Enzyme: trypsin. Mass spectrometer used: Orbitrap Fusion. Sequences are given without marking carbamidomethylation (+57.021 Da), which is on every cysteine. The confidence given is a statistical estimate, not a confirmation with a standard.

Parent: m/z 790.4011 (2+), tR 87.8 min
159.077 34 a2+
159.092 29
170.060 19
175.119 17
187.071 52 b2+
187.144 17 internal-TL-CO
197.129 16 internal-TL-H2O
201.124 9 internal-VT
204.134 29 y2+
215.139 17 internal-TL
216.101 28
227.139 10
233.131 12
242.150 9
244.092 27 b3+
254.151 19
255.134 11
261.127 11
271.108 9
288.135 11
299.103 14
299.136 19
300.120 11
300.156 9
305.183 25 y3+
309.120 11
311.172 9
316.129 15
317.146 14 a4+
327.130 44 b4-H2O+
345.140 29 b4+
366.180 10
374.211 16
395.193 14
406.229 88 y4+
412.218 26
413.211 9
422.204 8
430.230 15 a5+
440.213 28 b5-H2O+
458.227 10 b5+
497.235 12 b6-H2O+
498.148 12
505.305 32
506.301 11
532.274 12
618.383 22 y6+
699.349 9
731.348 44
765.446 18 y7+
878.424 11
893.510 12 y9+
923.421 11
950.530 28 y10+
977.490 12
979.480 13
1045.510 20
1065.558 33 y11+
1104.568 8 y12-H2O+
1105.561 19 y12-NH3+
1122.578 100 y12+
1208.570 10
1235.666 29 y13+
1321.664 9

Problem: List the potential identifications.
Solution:
- GEGTLGN(deam)GGAFLVTTGK (99%)

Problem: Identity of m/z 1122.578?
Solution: m/z 1122.578 is y12+: the last 12 residues (GNGGAFLVTTGK), charge 1+.

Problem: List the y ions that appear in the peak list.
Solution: y2, y3, y4, y6, y7, y9, y10, y11, y12 and y13.